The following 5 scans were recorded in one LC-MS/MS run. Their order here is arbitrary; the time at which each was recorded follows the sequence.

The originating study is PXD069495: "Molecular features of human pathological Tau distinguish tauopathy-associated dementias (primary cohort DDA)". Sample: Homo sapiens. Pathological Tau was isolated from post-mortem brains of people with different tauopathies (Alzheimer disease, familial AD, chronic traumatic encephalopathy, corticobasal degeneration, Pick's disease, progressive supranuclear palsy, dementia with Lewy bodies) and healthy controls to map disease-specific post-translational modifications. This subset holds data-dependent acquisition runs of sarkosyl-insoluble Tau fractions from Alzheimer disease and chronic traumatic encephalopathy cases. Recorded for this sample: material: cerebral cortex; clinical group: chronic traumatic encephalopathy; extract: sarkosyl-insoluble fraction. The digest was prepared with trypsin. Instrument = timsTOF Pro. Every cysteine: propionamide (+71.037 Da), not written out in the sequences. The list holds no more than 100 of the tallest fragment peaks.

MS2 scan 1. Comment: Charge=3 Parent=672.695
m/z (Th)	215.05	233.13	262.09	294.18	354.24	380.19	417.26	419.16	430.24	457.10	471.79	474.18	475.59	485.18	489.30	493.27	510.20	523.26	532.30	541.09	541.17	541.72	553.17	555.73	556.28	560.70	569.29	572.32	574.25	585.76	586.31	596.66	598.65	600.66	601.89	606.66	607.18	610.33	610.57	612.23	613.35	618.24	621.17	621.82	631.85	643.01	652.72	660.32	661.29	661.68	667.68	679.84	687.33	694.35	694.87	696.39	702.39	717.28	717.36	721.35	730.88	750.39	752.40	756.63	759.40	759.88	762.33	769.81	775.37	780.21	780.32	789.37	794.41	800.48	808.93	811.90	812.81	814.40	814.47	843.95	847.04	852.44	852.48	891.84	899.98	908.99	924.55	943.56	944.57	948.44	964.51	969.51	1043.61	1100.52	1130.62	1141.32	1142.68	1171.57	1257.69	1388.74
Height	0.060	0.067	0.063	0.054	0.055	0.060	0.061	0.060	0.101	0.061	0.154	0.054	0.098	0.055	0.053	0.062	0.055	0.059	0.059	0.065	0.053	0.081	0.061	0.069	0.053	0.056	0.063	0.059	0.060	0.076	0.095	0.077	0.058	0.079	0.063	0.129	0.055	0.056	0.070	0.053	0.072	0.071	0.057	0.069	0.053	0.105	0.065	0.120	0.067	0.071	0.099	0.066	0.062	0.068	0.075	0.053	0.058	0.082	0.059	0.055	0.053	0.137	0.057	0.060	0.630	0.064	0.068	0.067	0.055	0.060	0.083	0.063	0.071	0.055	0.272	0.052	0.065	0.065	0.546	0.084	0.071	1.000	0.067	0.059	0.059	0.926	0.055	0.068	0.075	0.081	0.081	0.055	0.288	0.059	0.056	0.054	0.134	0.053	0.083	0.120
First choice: AQISVEMDVTKPDLSAALK
ID confidence: high
Could also be: none found
Peak annotations: y16++ 852.44, y17++ 908.99, y14++ 759.40, y8 814.47, y10 1043.61, y15++ 808.93, y9++ 471.79, y14-H2O++ 750.39, y11 1142.68, y13 1388.74, y16-NH3++ 843.95, y12 1257.69, y18-NH3++ 964.51, y13++ 694.87, y17-H2O++ 899.98, b6-H2O 610.33, y9-H2O 924.55, y5 489.30
Recorded at 69.4 min

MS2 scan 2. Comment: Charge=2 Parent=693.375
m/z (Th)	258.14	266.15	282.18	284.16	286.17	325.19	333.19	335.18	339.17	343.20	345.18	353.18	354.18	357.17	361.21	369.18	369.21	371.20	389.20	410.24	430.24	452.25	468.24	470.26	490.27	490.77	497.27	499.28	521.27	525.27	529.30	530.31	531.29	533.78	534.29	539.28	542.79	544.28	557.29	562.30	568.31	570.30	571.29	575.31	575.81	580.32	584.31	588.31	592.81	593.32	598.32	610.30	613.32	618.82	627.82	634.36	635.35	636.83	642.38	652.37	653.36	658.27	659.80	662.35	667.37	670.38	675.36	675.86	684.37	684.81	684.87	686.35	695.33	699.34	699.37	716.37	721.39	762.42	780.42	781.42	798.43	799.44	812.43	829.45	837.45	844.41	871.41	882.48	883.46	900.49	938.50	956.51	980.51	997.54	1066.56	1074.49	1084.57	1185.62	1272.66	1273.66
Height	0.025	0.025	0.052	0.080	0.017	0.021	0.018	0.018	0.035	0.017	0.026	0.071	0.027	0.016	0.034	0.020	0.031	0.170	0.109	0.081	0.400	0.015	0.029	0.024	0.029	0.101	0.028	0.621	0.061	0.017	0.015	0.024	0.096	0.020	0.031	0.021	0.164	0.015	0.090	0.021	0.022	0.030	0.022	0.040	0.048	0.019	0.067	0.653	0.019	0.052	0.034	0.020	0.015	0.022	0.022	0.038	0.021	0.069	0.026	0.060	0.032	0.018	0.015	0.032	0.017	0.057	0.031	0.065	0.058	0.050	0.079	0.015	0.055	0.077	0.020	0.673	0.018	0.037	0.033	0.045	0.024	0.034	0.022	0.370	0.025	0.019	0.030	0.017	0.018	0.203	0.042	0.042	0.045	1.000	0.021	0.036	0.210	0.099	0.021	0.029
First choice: LSTSPALQGTPASR
ID confidence: high
Could also be: none found
Peak annotations: y10 997.54, y7 716.37, y6 588.31, y10++ 499.28, y4 430.24, y8 829.45, y11 1084.57, y9 900.49, b4-H2O 371.20, y11++ 542.79, b4 389.20, y10-NH3++ 490.77, y12 1185.62, y5 531.29, b6 557.29, internal PALQ 410.24, b3-H2O 284.16, precursor-NH3++ 684.87, y7-NH3 699.34, y13++ 636.83, y12-H2O++ 584.31, b7-H2O 652.37, precursor-H2O++ 684.37, b7 670.38, internal PAL 282.18, y12++ 593.32, y10-NH3 980.51, b10-H2O 938.50, b10 956.51, b8-H2O 780.42, internal SPAL 369.21, y6-H2O 570.30, b5-H2O 468.24, y13 iso1 1273.66, y10-H2O++ 490.27, a7 642.38, b9-H2O 837.45, b8 798.43, internal PALQGT 568.31, y13-H2O++ 627.82, y8-NH3 812.43, y11-H2O 1066.56, b6-H2O 539.28, y13 1272.66, y11-H2O++ 533.78, y3 333.19, y9-NH3 883.46, y9-H2O 882.48
Recorded at 32.7 min

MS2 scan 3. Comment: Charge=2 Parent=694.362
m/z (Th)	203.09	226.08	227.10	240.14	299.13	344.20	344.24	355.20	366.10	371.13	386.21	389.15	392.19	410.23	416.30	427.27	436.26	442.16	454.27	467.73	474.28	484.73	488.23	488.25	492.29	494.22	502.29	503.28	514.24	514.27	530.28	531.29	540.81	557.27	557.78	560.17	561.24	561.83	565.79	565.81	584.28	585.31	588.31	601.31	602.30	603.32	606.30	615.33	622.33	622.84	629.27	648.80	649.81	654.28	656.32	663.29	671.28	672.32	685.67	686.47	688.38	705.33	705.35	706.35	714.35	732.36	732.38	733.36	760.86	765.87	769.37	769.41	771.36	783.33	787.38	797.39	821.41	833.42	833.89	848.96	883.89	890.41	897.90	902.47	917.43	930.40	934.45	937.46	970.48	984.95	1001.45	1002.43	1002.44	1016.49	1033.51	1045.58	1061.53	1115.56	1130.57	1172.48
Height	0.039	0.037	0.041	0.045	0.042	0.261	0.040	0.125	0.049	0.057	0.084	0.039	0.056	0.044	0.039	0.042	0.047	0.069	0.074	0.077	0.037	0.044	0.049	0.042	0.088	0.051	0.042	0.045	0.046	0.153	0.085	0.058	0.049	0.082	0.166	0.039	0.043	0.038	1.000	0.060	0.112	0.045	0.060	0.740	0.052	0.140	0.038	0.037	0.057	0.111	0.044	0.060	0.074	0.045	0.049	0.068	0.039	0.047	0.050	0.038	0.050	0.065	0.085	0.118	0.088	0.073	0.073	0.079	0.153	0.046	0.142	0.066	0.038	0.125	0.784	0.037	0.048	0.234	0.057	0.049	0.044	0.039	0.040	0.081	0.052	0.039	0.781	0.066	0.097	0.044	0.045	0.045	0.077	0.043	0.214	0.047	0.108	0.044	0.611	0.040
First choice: GSIPVFWSQRPN
ID confidence: high
Could also be: none found
Peak annotations: y9++ 565.79, y6 787.38, y7 934.45, y5 601.31, y9 1130.57, internal PVF 344.20, y8 1033.51, y4 514.27, y6-H2O 769.37, b4 355.20, y5-NH3 584.28, internal PVFW 530.28, y3 386.21, y9-NH3++ 557.27, y7++ 467.73, b5 454.27, b7-H2O 769.41, y10++ 622.33, y7-NH3 917.43, b5-H2O 436.26, b3-H2O 240.14, y8-NH3 1016.49
Recorded at 64.1 min

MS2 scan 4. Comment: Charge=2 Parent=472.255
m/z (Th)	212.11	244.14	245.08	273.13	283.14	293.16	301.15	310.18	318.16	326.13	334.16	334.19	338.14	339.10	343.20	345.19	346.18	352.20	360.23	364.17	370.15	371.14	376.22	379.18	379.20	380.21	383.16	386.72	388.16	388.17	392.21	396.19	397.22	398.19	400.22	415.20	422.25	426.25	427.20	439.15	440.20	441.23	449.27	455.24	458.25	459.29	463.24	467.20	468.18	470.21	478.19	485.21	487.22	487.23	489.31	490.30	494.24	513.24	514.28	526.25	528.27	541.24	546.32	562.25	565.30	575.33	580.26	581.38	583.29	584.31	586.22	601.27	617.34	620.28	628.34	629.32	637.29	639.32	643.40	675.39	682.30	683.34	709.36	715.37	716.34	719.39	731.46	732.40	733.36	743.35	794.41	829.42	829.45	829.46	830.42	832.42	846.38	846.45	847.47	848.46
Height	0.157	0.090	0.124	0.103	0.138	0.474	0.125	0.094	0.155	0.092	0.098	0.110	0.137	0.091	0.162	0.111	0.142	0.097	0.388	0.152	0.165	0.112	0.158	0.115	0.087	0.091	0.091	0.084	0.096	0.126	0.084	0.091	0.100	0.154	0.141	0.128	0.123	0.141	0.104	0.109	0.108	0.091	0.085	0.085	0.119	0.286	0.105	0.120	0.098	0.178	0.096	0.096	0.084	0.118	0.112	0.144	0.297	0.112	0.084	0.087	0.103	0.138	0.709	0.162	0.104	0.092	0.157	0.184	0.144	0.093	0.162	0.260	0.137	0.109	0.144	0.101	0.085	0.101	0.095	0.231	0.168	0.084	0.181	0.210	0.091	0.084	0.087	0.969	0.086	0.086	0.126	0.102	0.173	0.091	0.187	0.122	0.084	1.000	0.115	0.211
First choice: PNWSVNVK
ID confidence: high
Could also be: none found
Peak annotations: y7 846.45, y6 732.40, y5 546.32, y3 360.23, y4 459.29, y6-NH3 715.37, internal NWS-H2O 370.15, y3-NH3 343.20, b3 398.19, internal SVN 301.15, b4-H2O 467.20, precursor-H2O++ 463.24, y7-NH3 829.42, b4-NH3 468.18, internal NWS 388.16, b4 485.21
Recorded at 41.8 min

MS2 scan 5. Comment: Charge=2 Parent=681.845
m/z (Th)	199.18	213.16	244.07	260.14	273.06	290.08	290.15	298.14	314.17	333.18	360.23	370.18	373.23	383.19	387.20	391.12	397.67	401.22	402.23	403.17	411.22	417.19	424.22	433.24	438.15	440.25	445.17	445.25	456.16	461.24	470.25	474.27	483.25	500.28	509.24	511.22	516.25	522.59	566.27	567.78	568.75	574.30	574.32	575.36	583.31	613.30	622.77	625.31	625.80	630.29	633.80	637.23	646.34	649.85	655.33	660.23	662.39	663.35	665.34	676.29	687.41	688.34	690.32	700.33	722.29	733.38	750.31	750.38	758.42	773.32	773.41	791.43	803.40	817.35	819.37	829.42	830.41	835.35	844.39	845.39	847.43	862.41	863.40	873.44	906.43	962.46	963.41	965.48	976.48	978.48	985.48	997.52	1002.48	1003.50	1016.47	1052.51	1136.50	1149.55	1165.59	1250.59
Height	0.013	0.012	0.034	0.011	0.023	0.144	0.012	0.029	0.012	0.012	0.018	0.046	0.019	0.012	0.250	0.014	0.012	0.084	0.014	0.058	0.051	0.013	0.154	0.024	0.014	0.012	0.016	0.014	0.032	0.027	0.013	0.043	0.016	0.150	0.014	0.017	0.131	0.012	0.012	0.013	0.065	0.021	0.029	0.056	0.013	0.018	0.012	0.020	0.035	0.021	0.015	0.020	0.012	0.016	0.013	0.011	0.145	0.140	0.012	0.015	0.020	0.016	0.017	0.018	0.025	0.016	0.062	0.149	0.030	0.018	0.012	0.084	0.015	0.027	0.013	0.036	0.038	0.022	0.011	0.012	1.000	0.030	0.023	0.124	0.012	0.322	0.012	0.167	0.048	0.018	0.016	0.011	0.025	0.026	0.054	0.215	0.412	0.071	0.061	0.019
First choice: LICDPSYIPDR
ID confidence: high
Could also be: none found
Peak annotations: y7 847.43, y9 1136.50, y8 962.46, y3 387.20, y7++ 424.22, y4 500.28, y6 750.38, internal CD 290.08, y5 663.35, b4 516.25, b3 401.22, y9++ 568.75, internal ICD 403.17, b8 976.48, y3-NH3 370.18, y7-NH3 830.41, y7-H2O 829.42, internal PSYI 461.24, b7 863.40, a3 373.23, b5 613.30, b6 700.33, a2 199.18, y2 290.15, b7-H2O 845.39
Recorded at 50.1 min